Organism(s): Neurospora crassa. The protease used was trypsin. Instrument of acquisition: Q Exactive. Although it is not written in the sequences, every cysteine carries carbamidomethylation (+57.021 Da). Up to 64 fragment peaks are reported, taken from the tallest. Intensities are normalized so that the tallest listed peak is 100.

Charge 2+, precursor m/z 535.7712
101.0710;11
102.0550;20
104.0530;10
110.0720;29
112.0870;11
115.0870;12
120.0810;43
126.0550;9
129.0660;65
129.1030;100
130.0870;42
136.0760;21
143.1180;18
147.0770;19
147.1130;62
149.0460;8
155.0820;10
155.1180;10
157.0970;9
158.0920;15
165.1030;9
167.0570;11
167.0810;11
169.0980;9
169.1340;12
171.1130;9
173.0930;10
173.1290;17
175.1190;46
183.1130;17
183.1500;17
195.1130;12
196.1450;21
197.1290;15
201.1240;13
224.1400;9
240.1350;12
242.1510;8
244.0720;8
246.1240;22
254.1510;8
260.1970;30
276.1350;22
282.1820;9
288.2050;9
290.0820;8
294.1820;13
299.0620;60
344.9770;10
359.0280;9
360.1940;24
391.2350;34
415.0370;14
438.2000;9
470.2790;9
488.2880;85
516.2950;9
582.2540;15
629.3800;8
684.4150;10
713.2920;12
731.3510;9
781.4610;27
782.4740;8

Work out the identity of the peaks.
129.1030 = y1-H2O, 488.2880 = y4, 147.1130 = y1, 120.0810 = imm. F, 130.0870 = y1-NH3, 391.2350 = y3, 781.4610 = y7, 102.0550 = a1, 294.1820 = y2, 684.4150 = y6, 470.2790 = y4-H2O, 290.0820 = b2

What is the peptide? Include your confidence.
ECPPVPPFK (0.99)

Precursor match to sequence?
Theoretical m/z = 535.7706, thus error = +1.1 ppm.

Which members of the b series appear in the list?
b2.

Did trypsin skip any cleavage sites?
Count: 0.

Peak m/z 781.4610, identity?
Peak at m/z 781.4610, assigned y7: the last 7 residues (PPVPPFK), charge 1+.